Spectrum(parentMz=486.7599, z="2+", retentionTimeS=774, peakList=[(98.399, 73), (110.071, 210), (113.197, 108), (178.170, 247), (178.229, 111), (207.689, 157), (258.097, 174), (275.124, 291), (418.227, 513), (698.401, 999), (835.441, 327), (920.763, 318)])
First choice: HHLTTHAR (prob. 0.90)
Mods: none
Monoisotopic mass: 971.5049 Da
Mass error: +0.3 ppm
Share of listed intensity explained: 66%
Cleavages seen: 2 of 7
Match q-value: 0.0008
Precursor neutral mass: 971.505 Da
Order not fixed by the main ion series: L3-R8
Peak assignments: [(110.071, "imm(H)"), (275.124, "b2"), (418.227, "y7^2"), (698.401, "y6"), (835.441, "y7")]

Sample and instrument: Sample source (organism): Drosophila melanogaster. Recorded for this sample: strain: S2 cells; material: nuclear extract; extract: immunoprecipitation eluate. The peptides result from digestion with trypsin. Spectra were acquired on Orbitrap Fusion Lumos.